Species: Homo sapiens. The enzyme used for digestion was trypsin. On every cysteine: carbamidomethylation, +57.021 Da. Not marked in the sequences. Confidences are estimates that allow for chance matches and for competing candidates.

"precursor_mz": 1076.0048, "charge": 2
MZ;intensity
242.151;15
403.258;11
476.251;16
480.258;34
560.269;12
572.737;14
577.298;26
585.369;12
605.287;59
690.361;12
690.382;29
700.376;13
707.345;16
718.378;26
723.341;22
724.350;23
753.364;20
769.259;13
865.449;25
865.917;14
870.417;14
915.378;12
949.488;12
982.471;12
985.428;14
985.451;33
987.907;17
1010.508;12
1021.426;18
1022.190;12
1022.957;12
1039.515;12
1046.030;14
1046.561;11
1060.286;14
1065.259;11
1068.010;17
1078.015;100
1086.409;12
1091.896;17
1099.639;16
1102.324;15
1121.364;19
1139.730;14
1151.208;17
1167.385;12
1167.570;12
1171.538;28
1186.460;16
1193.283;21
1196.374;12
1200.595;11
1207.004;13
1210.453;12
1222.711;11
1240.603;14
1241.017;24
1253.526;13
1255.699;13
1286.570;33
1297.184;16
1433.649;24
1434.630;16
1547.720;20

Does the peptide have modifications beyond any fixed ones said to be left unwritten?
None.

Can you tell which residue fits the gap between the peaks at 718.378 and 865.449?
Delta = 147.071; match: phenylalanine (F) (residue mass 147.068).

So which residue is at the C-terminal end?
The residue is lysine (K).

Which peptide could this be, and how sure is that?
{"GLAAYELFDSVDFDQWFK": "almost certain, 99%"}

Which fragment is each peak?
b6+ (605.287); y3+ (480.258); y7+ (985.451); y10+ (1286.570); a7+ (690.382); y9+ (1171.538); a6+ (577.298); b7+ (718.378); b8+ (865.449); y11+ (1433.649); y5+ (723.341); b5+ (476.251); b3+ (242.151); y6+ (870.417); b7-H2O+ (700.376)

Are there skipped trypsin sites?
None were missed.

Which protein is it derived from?
Importin-11 (IPO11, Q9UI26), residues 458 to 475.

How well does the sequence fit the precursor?
Calculated m/z: 1076.0071; error: -2.1 ppm.

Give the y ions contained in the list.
y3, y5, y6, y7, y9, y10 and y11.